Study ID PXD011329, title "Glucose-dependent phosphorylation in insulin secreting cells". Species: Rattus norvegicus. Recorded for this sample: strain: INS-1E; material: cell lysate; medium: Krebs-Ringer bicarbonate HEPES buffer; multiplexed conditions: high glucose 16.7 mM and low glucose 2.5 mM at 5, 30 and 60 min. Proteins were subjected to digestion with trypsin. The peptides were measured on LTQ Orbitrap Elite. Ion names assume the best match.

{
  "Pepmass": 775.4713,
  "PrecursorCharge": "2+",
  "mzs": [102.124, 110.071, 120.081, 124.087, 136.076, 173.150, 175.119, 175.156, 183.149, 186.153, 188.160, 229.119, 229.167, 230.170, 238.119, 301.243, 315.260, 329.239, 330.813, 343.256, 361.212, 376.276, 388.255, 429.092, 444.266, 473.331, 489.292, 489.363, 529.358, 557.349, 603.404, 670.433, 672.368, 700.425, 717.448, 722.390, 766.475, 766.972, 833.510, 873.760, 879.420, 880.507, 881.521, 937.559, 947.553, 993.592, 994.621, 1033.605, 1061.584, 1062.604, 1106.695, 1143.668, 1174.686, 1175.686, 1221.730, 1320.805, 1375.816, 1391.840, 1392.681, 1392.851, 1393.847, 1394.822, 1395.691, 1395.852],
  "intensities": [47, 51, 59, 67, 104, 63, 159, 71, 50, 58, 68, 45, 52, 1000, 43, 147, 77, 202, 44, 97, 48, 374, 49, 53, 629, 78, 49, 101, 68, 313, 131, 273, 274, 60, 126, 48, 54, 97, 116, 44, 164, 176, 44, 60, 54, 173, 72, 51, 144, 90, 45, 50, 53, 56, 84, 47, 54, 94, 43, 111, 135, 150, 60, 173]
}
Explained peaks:
376.276,y1 +K(+229.16)
489.363,y2 +I
603.404,y3 +N
717.448,y4 +N
880.507,y5 +Y
993.592,y6 +L
329.239,b1 +(+229.16)-V
444.266,b2 +D
557.349,b3 +I
670.433,b4 +L
833.510,b5 +Y
947.553,b6 +N
1061.584,b7 +N
700.425,y4-17
301.243,a1
529.358,a3
766.475,precursor-18^2
229.119,int(DI)
136.076,immonium Y
230.170,intact tag
766.972,precursor-18^2 iso1
Assignment: (+229.16)-VDILYNNIK(+229.16) (prob. 99%)
Formula: C66[13C]8H122N14[15N]2O19 | Calculated monoisotopic mass: 1548.9281 Da | Explained intensity: 57% | Residues whose order the peaks leave open: none